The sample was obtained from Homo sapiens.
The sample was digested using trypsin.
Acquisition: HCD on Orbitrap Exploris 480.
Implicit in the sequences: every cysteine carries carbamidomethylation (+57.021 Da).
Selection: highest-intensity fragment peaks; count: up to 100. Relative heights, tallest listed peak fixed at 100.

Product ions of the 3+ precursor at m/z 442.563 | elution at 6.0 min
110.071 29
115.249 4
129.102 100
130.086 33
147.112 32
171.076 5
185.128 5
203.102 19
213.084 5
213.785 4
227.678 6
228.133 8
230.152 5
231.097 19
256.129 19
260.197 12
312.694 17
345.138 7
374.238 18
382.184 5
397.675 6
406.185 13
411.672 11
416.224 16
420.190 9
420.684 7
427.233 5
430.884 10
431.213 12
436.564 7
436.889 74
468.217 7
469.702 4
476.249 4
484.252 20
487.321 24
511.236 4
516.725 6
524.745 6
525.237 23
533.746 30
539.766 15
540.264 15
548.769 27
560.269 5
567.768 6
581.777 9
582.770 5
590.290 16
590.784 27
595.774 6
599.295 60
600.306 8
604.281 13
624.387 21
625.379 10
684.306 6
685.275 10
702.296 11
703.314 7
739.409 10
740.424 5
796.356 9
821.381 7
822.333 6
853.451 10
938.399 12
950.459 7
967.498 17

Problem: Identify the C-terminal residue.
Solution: K (lysine).

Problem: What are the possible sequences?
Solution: KTENNDHINLK - 0.99

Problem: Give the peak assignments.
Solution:
mz,ion
110.07,imm(H)
129.10,y1-H2O
130.09,y1-NH3
147.11,y1
203.10,int TE-CO
228.13,int IN
230.15,b2
231.10,int TE
260.20,y2
312.69,y5 2+
345.14,int TEN
374.24,y3
411.67,b7-NH3 2+
420.19,b7 2+
427.23,y7 2+
436.56,precursor-H2O 3+
436.89,precursor-NH3 3+
468.22,b8-NH3 2+
484.25,y8 2+
487.32,y4
524.75,b9-H2O 2+
525.24,b9-NH3 2+
533.75,b9 2+
539.77,y9-H2O 2+
540.26,y9-NH3 2+
548.77,y9 2+
581.78,b10-NH3 2+
590.29,b10 2+
590.78,y10-NH3 2+
599.30,y10 2+
624.39,y5
684.31,b6-H2O
685.28,b6-NH3
702.30,b6
739.41,y6
822.33,b7-NH3
853.45,y7
950.46,y8-NH3
967.50,y8

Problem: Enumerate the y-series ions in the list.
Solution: y1, y2, y3, y4, y5, y6, y7, y8, y9 and y10.

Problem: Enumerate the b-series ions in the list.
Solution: b2, b6, b7, b9 and b10.

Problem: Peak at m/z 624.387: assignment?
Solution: The peak at m/z 624.387 is the ion y5, which here means the last 5 residues (HINLK), charge 1+.

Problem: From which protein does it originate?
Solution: Small ubiquitin-related modifier 2 (SUMO2, P61956), residues 11 to 21.